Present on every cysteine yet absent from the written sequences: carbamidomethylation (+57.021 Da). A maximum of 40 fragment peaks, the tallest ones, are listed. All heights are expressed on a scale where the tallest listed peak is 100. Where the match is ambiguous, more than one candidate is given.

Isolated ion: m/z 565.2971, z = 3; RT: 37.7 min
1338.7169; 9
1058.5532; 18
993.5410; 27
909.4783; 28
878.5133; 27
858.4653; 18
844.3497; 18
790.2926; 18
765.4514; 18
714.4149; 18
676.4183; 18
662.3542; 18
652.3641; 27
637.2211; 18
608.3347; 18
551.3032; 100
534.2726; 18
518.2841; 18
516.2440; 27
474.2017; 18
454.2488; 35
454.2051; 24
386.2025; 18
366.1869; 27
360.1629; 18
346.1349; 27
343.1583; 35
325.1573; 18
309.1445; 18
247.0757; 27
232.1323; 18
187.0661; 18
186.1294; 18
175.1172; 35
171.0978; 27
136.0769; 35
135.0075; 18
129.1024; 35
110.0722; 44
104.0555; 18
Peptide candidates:
* MDVQNLDLLTPAAHR: confident
Modifications: none | Calculated monoisotopic mass: 1692.8617 Da | Error: +4.6 ppm | Matched intensity: 46% | Bonds covered: 9 of 14 | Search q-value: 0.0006 | Protein: Prominin 2 (PROM2, G1SMB9) | Taxon: Oryctolagus cuniculus | Observed mass: 1692.869 Da
Annotation: Imm-M (104.0555); Imm-H (110.0722); y1 (175.1172); b2 (247.0757); int(DVQ) (343.1583); y3-NH3 (366.1869); y4 (454.2488); b4 (474.2017); y5-NH3 (534.2726); y5 (551.3032); y6 (652.3641); y7 (765.4514); y8 (878.5133); y9 (993.5410)

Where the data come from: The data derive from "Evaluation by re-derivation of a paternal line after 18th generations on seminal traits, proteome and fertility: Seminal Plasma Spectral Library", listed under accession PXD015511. Species of origin: Oryctolagus cuniculus. Experimental condition: strain: paternal line R; material: seminal plasma; extract: 1D SDS-PAGE gel slices, in-gel trypsin digest. Proteins were subjected to digestion with trypsin. What were the spectra measured on? TripleTOF 5600.